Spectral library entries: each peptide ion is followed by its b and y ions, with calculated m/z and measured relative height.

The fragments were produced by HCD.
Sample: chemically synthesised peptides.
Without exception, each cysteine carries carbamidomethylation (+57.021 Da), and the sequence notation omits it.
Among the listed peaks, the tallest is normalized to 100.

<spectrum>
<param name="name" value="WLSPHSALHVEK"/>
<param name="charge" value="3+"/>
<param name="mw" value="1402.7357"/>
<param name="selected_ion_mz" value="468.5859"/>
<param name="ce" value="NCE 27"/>
<mass>147.11 256.64 276.16 300.17 311.16 313.19 375.22 387.20 392.22 460.75 509.28 512.28 515.27 552.79 564.80 609.34 621.31 625.37 629.32 696.40 783.44 920.49 1017.55</mass>
<h>15 8 11 17 2 2 14 4 6 100 73 14 3 89 2 84 9 7 10 10 28 7 4</h>
<annotation>"y(1)" "y(4)^2" "y(2)" "b(2)" "b(5)^2" "y(5)^2" "y(3)" "b(3)" "y(7)^2" "y(8)^2" "y(9)^2" "y(4)" "b(9)^2" "y(10)^2" "b(10)^2" "y(11)^2" "b(5)" "y(5)" "b(11)^2" "y(6)" "y(7)" "y(8)" "y(9)"</annotation>
</spectrum>

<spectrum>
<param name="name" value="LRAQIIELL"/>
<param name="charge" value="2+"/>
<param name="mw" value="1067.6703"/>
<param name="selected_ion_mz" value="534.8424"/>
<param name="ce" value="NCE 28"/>
<mass>132.10 245.19 291.69 348.23 374.23 412.75 469.29 582.37 695.46 824.50 937.58</mass>
<h>15 21 2 6 3 18 8 21 26 100 26</h>
<annotation>"y(1)" "y(2)" "b(5)^2" "b(6)^2" "y(3)" "b(7)^2" "b(4)" "b(5)" "b(6)" "b(7)" "b(8)"</annotation>
</spectrum>

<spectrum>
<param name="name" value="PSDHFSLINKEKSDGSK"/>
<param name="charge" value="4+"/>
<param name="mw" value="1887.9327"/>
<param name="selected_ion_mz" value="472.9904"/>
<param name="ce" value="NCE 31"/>
<mass>147.11 185.09 219.09 234.14 291.17 292.63 300.12 311.16 336.14 369.20 375.69 392.68 406.19 437.18 439.73 493.23 496.75 533.60 552.61 553.30 568.96 584.25 609.84 621.32 671.28 742.38 750.36 784.36 828.40 852.93 878.46 992.50</mass>
<h>31 19 6 5 31 11 3 5 3 3 3 2 8 17 12 20 28 3 5 61 100 11 45 19 3 3 14 3 2 5 5 6</h>
<annotation>"y(1)" "b(2)" "b(4)^2" "y(2)" "y(3)" "b(5)^2" "b(3)" "y(6)^2" "b(6)^2" "y(10)^3" "y(7)^2" "b(7)^2" "y(4)" "b(4)" "y(8)^2" "y(5)" "y(9)^2" "b(14)^3" "b(15)^3" "y(10)^2" "y(15)^3" "b(5)" "y(11)^2" "y(6)" "b(6)" "b(13)^2" "y(7)" "b(7)" "b(15)^2" "y(15)^2" "y(8)" "y(9)"</annotation>
</spectrum>

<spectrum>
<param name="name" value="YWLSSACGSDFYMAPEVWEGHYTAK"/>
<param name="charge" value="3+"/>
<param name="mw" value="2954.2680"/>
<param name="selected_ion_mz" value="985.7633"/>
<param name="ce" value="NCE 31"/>
<mass>147.11 218.15 319.20 350.15 463.23 482.26 496.24 545.77 550.27 619.32 658.82 676.34 694.34 708.34 805.38 868.37 925.39 991.46 1090.53 1127.45 1160.00 1219.57 1247.03 1274.51 1303.57 1316.63 1387.66 1518.70 1681.77 1828.84 1943.86</mass>
<h>7 6 8 100 10 10 2 2 4 12 24 28 6 4 22 3 2 34 17 8 2 6 2 7 2 88 33 17 7 2 2</h>
<annotation>"y(1)" "y(2)" "y(3)" "b(2)" "b(3)" "y(4)" "y(8)^2" "y(9)^2" "b(4)" "y(5)" "y(11)^2" "y(6)" "y(12)^2" "b(6)" "y(7)" "b(7)" "b(8)" "y(8)" "y(9)" "b(10)" "y(20)^2" "y(10)" "y(22)^2" "b(11)" "y(23)^2" "y(11)" "y(12)" "y(13)" "y(14)" "y(15)" "y(16)"</annotation>
</spectrum>

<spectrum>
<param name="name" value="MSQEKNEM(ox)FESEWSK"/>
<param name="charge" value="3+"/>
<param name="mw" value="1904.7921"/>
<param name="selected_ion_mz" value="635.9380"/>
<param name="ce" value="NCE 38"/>
<mass>147.11 219.08 234.14 347.14 420.22 476.18 549.27 636.30 679.27 715.82 718.32 765.34 780.34 847.36 887.88 912.41 994.40 1059.45 1188.49 1302.53</mass>
<h>68 25 100 11 78 6 18 90 6 8 6 33 5 10 4 32 5 6 5 10</h>
<annotation>"y(1)" "b(2)" "y(2)" "b(3)" "y(3)" "b(4)" "y(4)" "y(5)" "b(11)^2" "y(11)^2" "b(6)" "y(6)" "y(12)^2" "b(7)" "y(14)^2" "y(7)" "b(8)" "y(8)" "y(9)" "y(10)"</annotation>
</spectrum>

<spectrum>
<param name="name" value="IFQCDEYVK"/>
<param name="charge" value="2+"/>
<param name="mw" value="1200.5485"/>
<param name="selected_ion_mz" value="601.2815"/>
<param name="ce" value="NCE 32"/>
<mass>147.11 246.18 261.16 389.22 409.24 471.21 538.29 544.74 653.31 813.34 941.40 1088.47</mass>
<h>32 19 38 3 19 5 20 21 26 96 100 74</h>
<annotation>"y(1)" "y(2)" "b(2)" "b(3)" "y(3)" "y(7)^2" "y(4)" "y(8)^2" "y(5)" "y(6)" "y(7)" "y(8)"</annotation>
</spectrum>

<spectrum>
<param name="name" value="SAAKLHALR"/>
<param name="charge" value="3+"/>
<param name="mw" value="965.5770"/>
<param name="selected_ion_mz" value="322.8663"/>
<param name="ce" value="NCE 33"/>
<mass>159.08 175.12 248.65 288.20 305.20 359.24 369.24 404.76 496.30 609.38 737.48</mass>
<h>16 86 43 35 14 58 15 9 100 86 9</h>
<annotation>"b(2)" "y(1)" "y(4)^2" "y(2)" "y(5)^2" "y(3)" "y(6)^2" "y(7)^2" "y(4)" "y(5)" "y(6)"</annotation>
</spectrum>